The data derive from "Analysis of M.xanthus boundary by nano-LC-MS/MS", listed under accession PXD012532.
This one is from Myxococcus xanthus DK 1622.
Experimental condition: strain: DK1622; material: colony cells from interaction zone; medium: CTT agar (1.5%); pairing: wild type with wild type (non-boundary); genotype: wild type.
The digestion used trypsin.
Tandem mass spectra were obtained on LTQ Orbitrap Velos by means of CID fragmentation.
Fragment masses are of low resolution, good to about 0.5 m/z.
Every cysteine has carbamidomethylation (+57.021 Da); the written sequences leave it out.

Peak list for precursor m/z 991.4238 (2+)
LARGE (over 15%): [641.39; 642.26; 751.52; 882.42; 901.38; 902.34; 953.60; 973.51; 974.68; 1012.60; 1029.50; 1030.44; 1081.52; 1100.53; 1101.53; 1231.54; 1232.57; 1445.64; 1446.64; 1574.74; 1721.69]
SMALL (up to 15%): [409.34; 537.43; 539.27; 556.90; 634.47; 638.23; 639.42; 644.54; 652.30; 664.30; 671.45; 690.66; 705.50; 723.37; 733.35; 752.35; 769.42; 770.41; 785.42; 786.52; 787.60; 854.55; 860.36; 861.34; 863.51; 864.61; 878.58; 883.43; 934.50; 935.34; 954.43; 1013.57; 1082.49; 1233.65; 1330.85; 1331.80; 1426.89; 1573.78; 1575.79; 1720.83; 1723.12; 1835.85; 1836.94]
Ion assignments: y3 (409.34), y5 (671.45), y6 (786.52), y7 (901.38), y8 (1029.50), y9 (1100.53), y10 (1231.54), y12 (1445.64), y13 (1574.74), y14 (1721.69), b4 (537.43), b5 (652.30), b6 (751.52), b7 (882.42), b8 (953.60), b9 (1081.52), b13 (1573.78), b14 (1720.83), b15 (1835.85), y4-NH3 (539.27), y6-NH3 (769.42), b5-H2O (634.47), b6-H2O (733.35), a7 (854.55), y12++ or a6 (723.37), b6 iso1 (752.35), y6 iso1 (787.60), y7 iso1 (902.34), b8 iso1 (954.43), y8 iso1 (1030.44), y9 iso1 (1101.53), y10 iso1 (1232.57), y12 iso1 (1446.64), y13 iso1 (1575.79), b15 iso1 (1836.94)
Leading candidate: IFFEDVMAQDDDFFDK (0.99)
Monoisotopic mass: 1980.8451 Da
Matched intensity: 71%
Bond coverage: 13 of 15
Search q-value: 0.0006
Protein's organism: Myxococcus xanthus
Precursor neutral mass: 1980.833 Da